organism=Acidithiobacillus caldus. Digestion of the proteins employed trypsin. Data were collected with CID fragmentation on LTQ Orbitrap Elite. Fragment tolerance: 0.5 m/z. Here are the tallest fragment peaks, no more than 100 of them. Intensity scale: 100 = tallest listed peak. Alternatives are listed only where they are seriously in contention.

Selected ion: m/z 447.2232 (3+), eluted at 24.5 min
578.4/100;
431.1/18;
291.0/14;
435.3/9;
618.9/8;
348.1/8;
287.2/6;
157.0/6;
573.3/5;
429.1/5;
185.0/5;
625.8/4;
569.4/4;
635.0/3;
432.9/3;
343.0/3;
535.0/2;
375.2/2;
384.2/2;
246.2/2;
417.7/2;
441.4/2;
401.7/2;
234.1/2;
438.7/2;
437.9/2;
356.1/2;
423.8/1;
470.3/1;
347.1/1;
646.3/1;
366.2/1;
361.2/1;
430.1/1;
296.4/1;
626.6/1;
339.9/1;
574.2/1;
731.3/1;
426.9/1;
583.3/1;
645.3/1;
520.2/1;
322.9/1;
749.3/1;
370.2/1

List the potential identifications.
#1 ALSEHASAPEAEK: firm

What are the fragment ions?
578.4 -> y11 2+ | 287.2 -> y5 2+ | 157.0 -> a2 | 573.3 -> y5 | 185.0 -> b2 | 625.8 -> y12-H2O 2+ | 569.4 -> y11-H2O 2+ | 635.0 -> y12 2+ | 432.9 -> b9 2+ | 535.0 -> y10 2+ | 375.2 -> b8-H2O 2+ | 574.2 -> y5 M+1

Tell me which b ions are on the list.
b2 and b9.